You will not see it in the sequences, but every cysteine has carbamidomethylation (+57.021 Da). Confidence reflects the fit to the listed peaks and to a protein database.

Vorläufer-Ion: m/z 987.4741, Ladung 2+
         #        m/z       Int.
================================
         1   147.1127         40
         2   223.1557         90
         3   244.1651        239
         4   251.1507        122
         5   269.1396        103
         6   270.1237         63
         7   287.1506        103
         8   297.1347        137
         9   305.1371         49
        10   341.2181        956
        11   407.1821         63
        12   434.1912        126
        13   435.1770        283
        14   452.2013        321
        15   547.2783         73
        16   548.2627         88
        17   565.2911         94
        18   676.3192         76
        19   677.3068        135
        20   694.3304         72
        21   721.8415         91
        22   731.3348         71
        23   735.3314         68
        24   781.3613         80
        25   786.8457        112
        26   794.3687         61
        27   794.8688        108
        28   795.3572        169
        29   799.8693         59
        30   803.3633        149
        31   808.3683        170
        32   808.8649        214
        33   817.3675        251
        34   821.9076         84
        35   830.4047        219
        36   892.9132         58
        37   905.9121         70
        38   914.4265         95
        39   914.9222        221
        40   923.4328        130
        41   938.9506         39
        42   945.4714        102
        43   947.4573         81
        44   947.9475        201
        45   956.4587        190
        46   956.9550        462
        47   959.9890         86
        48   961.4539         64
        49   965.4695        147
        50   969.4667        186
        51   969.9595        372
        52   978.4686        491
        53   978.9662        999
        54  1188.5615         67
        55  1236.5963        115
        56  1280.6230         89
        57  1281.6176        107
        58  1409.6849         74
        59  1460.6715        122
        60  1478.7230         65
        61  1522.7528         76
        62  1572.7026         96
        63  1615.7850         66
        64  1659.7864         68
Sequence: QWHLEGSFPVLATEPPK, carrying a calcium ion in place of two protons (+37.947 Da) at an undetermined site (probable, 90%)
Source protein: Beta-crystallin B1 (CRYBB1, P53674)
Organism: Homo sapiens
Observed mass: 1972.934 Da
Interpreted peaks: y1 = 147.1127 | internal HL-CO = 223.1557 | y2 = 244.1651 | internal HL = 251.1507 | a2 = 287.1506 | b2-H2O = 297.1347 | y3 = 341.2181 | b3-H2O = 434.1912 | b3-NH3 = 435.1770 | b3 = 452.2013 | b4-H2O = 547.2783 | b4-NH3 = 548.2627 | b4 = 565.2911 | b5-H2O = 676.3192 | b5-NH3 = 677.3068 | b5 = 694.3304 | b14-H2O²⁺ = 808.3683 | b14-NH3²⁺ = 808.8649 | b14²⁺ = 817.3675 | y15-NH3²⁺ = 821.9076 | y15²⁺ = 830.4047 | b16-NH3²⁺ = 905.9121 | b16²⁺ = 914.4265 | y16-NH3²⁺ = 914.9222 | y16²⁺ = 923.4328 | precursor-H2O²⁺ = 978.4686 | precursor-NH3²⁺ = 978.9662 | y12 = 1280.6230 | y12+i = 1281.6176 | y13 = 1409.6849 | y14 = 1522.7528 | y15 = 1659.7864

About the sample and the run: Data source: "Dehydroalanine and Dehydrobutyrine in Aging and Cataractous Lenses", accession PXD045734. Sample from Homo sapiens. Sample conditions: material: lens fiber cells; extract: urea-insoluble fraction. The digest was prepared with trypsin. Which instrument and fragmentation? Q Exactive and HCD.